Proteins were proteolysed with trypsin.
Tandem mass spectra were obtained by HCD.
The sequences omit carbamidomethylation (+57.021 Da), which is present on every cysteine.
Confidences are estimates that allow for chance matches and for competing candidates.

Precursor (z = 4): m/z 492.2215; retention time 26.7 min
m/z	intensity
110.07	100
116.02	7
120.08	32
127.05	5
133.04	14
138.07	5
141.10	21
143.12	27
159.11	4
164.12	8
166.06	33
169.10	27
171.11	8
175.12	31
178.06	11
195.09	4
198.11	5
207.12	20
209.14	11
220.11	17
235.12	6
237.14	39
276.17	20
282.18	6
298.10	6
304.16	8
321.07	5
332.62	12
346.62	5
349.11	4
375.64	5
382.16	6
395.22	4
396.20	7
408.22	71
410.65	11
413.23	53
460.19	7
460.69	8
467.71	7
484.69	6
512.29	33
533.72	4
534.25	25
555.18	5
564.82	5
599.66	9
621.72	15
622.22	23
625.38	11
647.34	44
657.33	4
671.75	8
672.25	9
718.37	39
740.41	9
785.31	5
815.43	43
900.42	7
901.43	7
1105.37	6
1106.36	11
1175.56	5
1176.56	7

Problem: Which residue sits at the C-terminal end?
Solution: R, arginine.

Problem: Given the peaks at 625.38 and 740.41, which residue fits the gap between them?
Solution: The difference is 115.03, which corresponds to aspartate (D), residue mass 115.03.

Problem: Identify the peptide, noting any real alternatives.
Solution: VHCCPHGAFCDLVHTR, probability 0.99

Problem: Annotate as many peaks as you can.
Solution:
- Imm-H, 110.07
- Imm-F, 120.08
- Imm-C(cam), 133.04
- y1, 175.12
- y3-H2O++, 198.11
- y3++, 207.12
- a2, 209.14
- b2, 237.14
- y2, 276.17
- y3-H2O, 395.22
- y3-NH3, 396.20
- y3, 413.23
- b8++, 460.19
- y4, 512.29
- b9++, 533.72
- internal-HCCP, 555.18
- y5, 625.38
- y6, 740.41
- y10, 1175.56
- y10 iso1, 1176.56

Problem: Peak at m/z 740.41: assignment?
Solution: The annotation at m/z 740.41 is y6, which stands for the last 6 residues (DLVHTR), charge 1+.

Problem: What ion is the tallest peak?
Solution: The ion Imm-H accounts for m/z 110.07: the immonium ion of histidine.

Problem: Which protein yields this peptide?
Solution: Progranulin (GRN, P28799), residues 162 to 177.

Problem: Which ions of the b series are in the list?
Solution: b2, b8 and b9.